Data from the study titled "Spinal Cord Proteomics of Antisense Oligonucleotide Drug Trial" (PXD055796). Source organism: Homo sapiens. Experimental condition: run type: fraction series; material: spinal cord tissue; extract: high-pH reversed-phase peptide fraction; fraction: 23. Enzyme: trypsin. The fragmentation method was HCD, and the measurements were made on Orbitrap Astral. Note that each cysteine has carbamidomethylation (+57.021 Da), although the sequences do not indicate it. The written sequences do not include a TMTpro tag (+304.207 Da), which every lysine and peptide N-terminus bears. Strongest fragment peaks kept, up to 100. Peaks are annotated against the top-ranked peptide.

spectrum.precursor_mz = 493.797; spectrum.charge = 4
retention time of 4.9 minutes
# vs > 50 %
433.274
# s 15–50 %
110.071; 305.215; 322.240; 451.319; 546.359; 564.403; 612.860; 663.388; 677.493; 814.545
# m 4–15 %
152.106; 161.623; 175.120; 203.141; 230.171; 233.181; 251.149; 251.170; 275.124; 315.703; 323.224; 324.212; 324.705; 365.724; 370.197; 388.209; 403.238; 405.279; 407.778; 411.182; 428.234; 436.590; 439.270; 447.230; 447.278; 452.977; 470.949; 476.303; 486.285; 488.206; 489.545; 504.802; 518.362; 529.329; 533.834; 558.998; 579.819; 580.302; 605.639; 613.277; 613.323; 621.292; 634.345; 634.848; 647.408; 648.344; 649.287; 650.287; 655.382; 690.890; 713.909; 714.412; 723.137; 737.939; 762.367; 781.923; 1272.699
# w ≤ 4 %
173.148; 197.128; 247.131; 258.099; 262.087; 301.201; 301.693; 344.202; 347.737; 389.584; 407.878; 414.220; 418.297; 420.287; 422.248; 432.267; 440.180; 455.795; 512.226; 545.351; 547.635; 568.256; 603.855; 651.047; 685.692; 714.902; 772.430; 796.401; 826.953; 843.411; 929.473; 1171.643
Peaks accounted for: immonium H at 110.07, internal HH-CO at 247.13, internal IH at 251.15, internal TC at 262.09, internal HH at 275.12, intact tag at 305.22, internal IHH at 388.21, a1 at 405.28, y4++ at 407.78, internal CIH at 411.18, b1 at 433.27, y1 at 451.32, y5++ at 476.30, prec-NH3++++ at 489.55, internal TCIH at 512.23, a2 at 518.36, b2-NH3 at 529.33, b2 at 546.36, y2 at 564.40, b7++ at 579.82, y7++ at 612.86, b3 at 647.41, b8++ at 648.34, y8++ at 663.39, y3 at 677.49, y9++ at 713.91, y9++ isotope at 714.41, y4 at 814.55
Ranking:
1. QLTTCIHHIIK: high, 99%
Modifications: only the fixed ones | Source protein: Importin-7 (IPO7, O95373) | Location: 109-119 | Organism: Homo sapiens | Specificity: one end was not made by the enzyme